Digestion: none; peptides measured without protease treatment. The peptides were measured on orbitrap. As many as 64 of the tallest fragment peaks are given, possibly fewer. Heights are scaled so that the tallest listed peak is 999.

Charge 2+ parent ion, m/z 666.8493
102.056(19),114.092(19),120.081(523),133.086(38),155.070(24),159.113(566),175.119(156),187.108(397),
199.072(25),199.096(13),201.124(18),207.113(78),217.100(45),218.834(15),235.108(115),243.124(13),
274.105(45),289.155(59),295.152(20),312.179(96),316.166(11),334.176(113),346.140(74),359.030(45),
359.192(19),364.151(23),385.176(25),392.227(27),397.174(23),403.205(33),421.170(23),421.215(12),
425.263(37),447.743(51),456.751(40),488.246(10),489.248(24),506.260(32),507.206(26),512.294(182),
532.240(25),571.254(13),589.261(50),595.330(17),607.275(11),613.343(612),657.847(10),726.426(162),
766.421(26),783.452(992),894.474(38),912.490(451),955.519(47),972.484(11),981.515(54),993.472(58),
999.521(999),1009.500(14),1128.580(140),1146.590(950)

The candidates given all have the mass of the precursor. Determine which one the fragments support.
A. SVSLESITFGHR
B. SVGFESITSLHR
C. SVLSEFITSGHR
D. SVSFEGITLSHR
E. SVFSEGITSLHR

SVFSEGITSLHR, labeled E.

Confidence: high, 99%
Assignments: 102.056 is E immonium, 120.081 is F immonium, 159.113 is a2, 175.119 is y1, 187.108 is b2, 201.124 is internal SL, 207.113 is internal FS-CO, 217.100 is internal FS-H2O, 235.108 is internal FS, 274.105 is internal SEG, 295.152 is y2-NH3, 312.179 is y2, 316.166 is b3-H2O, 334.176 is b3, 346.140 is internal FSE-H2O, 359.192 is internal GITS, 364.151 is internal FSE, 392.227 is y7²⁺, 421.170 is internal FSEG, 425.263 is y3, 447.743 is y8-H2O²⁺, 456.751 is y8²⁺, 512.294 is y4, 532.240 is b5-H2O, 589.261 is b6-H2O, 595.330 is y5-H2O, 607.275 is b6, 613.343 is y5, 657.847 is p-H2O²⁺, 726.426 is y6, 766.421 is y7-NH3, 783.452 is y7, 894.474 is y8-H2O, 912.490 is y8, 981.515 is y9-H2O, 999.521 is y9, 1128.580 is y10-H2O, 1146.590 is y10